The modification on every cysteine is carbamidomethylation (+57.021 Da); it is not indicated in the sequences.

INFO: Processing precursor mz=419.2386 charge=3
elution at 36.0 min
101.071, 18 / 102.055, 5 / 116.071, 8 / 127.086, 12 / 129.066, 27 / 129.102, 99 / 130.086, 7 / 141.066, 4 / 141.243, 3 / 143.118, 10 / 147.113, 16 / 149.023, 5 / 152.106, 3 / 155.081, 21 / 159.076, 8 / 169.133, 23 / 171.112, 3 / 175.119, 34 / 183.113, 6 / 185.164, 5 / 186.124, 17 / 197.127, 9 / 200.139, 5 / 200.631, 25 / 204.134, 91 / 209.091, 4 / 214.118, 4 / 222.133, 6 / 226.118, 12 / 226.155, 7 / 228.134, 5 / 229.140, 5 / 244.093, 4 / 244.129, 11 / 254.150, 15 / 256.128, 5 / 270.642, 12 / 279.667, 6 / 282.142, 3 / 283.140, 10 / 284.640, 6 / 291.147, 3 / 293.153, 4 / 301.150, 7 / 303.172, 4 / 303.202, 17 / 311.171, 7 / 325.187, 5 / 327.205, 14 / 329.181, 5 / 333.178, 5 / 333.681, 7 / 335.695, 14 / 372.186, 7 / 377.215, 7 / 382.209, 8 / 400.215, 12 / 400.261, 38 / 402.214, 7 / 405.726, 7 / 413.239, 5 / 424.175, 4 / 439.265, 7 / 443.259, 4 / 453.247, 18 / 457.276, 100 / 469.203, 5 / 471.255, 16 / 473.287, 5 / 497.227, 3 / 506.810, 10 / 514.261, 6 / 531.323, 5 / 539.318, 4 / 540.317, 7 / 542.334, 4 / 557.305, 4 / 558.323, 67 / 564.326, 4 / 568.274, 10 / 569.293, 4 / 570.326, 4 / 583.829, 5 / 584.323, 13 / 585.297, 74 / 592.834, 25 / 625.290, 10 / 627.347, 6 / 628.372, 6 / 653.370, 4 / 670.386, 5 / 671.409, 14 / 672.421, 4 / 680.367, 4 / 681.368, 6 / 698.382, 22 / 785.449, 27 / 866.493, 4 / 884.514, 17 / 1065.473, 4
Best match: AGDKVNLTGPVGK (confidence 0.99)
Mods: none
Chemical formula: C54H94N16O18
Calculated mass: 1254.6932 Da
Explained intensity: 74%
Cleavages seen: 12 of 12
Protein's organism: Marchantia polymorpha
Precursor neutral mass: 1254.694 Da
Order not shown by the fragments: none
Annotated peaks: a2 at 101.07 | GP-CO internal at 127.09 | b2 at 129.07 | y1-H2O at 129.10 | y1-NH3 at 130.09 | TG-H2O internal at 141.07 | y1 at 147.11 | y3++ at 152.11 | GP internal at 155.08 | TG internal at 159.08 | PV-CO internal at 169.13 | y2-H2O at 186.12 | PV internal at 197.13 | NL-CO internal at 200.14 | y4++ at 200.63 | y2 at 204.13 | VN internal at 214.12 | NL internal at 228.13 | y5++ at 229.14 | b3 at 244.09 | DK internal at 244.13 | GPV internal at 254.15 | TGP internal at 256.13 | y6++ at 279.67 | b6-NH3++ at 284.64 | b6++ at 293.15 | GDK internal at 301.15 | y3 at 303.20 | GPVG internal at 311.17 | y7-H2O++ at 327.21 | NLT internal at 329.18 | b4 at 372.19 | b8++ at 400.22 | a5 at 443.26 | b5-H2O at 453.25 | y5 at 457.28 | b5 at 471.26 | y10++ at 506.81 | y6-H2O at 540.32 | a6 at 557.31 | y6 at 558.32 | y11++ at 564.33 | b6-NH3 at 568.27 | y12-H2O++ at 583.83 | y12-NH3++ at 584.32 | b6 at 585.30 | y12++ at 592.83 | a7 at 670.39 | y7 at 671.41 | b7-H2O at 680.37 | b7 at 698.38 | y8 at 785.45 | y9 at 884.51

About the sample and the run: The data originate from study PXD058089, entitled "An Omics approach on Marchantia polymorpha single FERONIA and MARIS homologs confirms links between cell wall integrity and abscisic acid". The material is from Marchantia polymorpha. Conditions of this sample: run type: fraction series; material: thallus with rhizoids; pooled conditions: Tak-1, Tak-2, Mpfer-1, Mpmri-1; extract: strong cation exchange fractionation; fraction: SCX fraction 6. Proteolysis: trypsin. MS/MS on Q Exactive Plus, fragmentation by HCD.